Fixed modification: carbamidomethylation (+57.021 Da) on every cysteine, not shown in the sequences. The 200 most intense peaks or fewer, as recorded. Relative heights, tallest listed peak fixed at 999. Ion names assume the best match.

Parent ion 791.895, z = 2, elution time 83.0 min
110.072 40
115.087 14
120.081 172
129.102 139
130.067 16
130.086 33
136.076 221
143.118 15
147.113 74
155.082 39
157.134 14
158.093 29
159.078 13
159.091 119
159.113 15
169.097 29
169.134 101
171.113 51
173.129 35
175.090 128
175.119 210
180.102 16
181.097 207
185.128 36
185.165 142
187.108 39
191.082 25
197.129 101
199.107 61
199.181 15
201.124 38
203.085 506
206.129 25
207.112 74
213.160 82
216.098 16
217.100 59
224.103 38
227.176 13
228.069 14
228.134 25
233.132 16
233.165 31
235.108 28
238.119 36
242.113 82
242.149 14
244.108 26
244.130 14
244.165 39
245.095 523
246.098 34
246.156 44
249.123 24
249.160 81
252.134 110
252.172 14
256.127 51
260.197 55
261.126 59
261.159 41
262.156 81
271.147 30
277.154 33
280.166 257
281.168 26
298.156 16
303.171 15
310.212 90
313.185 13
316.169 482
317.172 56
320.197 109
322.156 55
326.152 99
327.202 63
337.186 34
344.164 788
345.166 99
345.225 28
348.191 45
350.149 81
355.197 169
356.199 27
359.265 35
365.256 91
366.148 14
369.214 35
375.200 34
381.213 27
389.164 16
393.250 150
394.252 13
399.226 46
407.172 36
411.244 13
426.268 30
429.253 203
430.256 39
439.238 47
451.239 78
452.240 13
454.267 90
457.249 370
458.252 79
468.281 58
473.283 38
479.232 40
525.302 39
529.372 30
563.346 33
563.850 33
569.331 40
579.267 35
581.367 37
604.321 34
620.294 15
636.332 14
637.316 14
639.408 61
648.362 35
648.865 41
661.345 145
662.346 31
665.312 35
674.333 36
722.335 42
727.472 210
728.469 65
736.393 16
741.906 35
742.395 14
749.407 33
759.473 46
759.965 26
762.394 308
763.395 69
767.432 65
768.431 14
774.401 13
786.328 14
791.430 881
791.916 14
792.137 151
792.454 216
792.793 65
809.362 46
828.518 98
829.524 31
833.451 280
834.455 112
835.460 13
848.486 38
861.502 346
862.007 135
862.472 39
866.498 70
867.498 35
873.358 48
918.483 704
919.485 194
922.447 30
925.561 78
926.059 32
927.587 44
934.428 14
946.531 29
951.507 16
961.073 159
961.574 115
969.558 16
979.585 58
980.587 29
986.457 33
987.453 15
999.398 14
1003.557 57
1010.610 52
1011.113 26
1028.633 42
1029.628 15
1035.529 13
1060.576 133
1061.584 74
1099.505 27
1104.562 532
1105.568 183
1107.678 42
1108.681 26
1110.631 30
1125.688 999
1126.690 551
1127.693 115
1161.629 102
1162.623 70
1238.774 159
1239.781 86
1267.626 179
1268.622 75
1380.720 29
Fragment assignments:
mz,ion
175.119,y1
246.156,y2
345.225,y3
473.283,y4
604.321,y5
661.345,y6
762.394,y7
918.483,y9
1104.562,y10
1267.626,y11
1380.720,y12
203.085,b2
316.169,b3
479.232,b4
665.312,b5
722.335,b6
922.447,b8
158.093,y1-NH3
298.156,b3-H2O
175.090,a2
451.239,a4
637.316,a5
348.191,internal ALY
407.172,internal YWG
136.076,immonium Y
159.091,immonium W
317.172,b3 iso1
452.240,a4 iso1
662.346,y6 iso1
763.395,y7 iso1
919.485,y9 iso1
1105.568,y10 iso1
1268.622,y11 iso1
Call: MALYWGVTGMQVAR 99%
Molecular formula: C71H111N19O18S2; Matched intensity: 26%; Protein's organism: Myxococcus xanthus; Neutral mass: 1581.775 Da
Likely co-fragmented peptide: M[+15.9949]PVIPTVTPTGLVLK/2 at m/z 791.47, with y1 147.113, b2 245.095, y2 260.197, b3 344.164, y3 359.265, b4 457.249, y5 529.372, y7 727.472, y8 828.518, y9 927.587, y10 1028.633, y11 1125.688, y12 1238.774

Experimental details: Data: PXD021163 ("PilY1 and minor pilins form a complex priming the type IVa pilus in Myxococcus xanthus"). Taxonomy: Myxococcus xanthus DK 1622. The sample: strain: DK1622 derivative. Proteolytic enzyme: trypsin. Data acquired on Q Exactive.